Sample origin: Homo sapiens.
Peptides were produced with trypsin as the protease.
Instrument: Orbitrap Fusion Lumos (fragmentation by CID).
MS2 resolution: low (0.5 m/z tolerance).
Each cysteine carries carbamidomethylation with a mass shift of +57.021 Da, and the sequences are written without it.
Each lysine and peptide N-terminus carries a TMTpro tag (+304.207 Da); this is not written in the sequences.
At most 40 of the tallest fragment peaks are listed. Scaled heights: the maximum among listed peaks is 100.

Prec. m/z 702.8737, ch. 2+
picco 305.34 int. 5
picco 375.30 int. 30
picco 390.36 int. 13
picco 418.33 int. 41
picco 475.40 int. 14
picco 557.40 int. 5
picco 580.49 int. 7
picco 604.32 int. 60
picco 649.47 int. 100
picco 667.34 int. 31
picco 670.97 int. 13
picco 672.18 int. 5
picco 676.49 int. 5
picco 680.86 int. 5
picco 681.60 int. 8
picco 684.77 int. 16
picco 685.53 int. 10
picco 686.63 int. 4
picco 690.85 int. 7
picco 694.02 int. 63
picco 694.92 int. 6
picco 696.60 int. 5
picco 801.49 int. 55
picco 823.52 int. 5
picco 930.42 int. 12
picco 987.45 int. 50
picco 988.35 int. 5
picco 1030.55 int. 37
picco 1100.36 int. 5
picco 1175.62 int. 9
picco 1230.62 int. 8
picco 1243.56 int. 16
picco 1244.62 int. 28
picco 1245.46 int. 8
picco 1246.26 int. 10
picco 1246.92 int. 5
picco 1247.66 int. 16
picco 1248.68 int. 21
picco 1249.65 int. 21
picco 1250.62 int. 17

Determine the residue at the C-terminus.
Arginine (R).

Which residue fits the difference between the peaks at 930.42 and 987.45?
Peak-to-peak difference 57.03; matches glycine (G), residue mass 57.02.

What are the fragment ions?
y3 = 375.30, a1 = 390.36, b1 = 418.33, b2 = 475.40, y5 = 604.32, precursor-H2O²⁺ = 694.02, b5 = 801.49, y8 = 930.42, y9 = 987.45, y9 isotope = 988.35, b7 = 1030.55, b9 = 1230.62

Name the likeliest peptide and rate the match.
LGPNDNDTVR (prob. 99%)

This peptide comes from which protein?
E3 ubiquitin-protein ligase SMURF2 (SMURF2, Q9HAU4), residues 120 to 129.

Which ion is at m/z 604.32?
The peak at m/z 604.32 is the ion y5, which here means the last 5 residues (NDTVR), charge 1+.

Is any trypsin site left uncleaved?
Count: 0.

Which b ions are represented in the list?
b1, b2, b5, b7 and b9.